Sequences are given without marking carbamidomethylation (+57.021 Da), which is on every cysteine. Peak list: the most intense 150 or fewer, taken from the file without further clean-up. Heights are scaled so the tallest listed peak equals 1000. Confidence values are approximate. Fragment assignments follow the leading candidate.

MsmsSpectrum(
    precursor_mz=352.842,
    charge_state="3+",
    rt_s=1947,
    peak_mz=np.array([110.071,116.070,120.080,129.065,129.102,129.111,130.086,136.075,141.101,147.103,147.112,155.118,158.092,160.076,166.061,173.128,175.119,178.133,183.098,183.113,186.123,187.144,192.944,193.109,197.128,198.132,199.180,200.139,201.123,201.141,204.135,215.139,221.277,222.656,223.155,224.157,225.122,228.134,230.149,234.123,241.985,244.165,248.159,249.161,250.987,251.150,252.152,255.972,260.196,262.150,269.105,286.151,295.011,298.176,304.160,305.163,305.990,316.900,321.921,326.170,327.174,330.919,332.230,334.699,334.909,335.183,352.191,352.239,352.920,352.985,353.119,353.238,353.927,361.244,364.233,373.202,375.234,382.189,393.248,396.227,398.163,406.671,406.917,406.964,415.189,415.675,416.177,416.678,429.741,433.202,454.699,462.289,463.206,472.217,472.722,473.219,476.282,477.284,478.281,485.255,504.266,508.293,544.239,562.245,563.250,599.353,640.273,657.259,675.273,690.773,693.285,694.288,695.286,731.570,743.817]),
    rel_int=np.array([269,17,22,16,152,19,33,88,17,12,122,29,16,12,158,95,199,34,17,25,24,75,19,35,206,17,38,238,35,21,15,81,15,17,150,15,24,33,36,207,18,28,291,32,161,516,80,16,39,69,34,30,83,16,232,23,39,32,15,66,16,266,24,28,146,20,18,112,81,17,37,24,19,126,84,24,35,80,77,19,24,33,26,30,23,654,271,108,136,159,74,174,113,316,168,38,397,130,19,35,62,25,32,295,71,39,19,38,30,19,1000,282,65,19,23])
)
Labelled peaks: 110.071 is immonium H; 158.092 is y1-NH3+; 175.119 is y1+; 199.180 is a2+; 286.151 is y2-H2O+; 304.160 is y2+; 305.163 is y2+ M+1; 364.233 is b3+; 382.189 is int. LHM; 406.671 is y6-H2O++; 415.189 is y3-H2O+; 415.675 is y6++; 416.177 is y6++ M+1; 416.678 is y6++ M+2; 433.202 is y3+; 472.217 is y7++; 472.722 is y7++ M+1; 473.219 is y7++ M+2; 544.239 is y4-H2O+; 562.245 is y4+; 563.250 is y4+ M+1; 675.273 is y5-H2O+; 693.285 is y5+; 694.288 is y5+ M+1; 695.286 is y5+ M+2
First choice: LLHMEEER
Confidence: 0.99
Molecular formula: C44H73N13O15S
Calculated monoisotopic mass: 1055.5070 Da
Intensity explained: 42%
Cleavages seen: 7 of 7
Protein's organism: Homo sapiens

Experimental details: Sample species: Homo sapiens. Peptide fragmentation: HCD.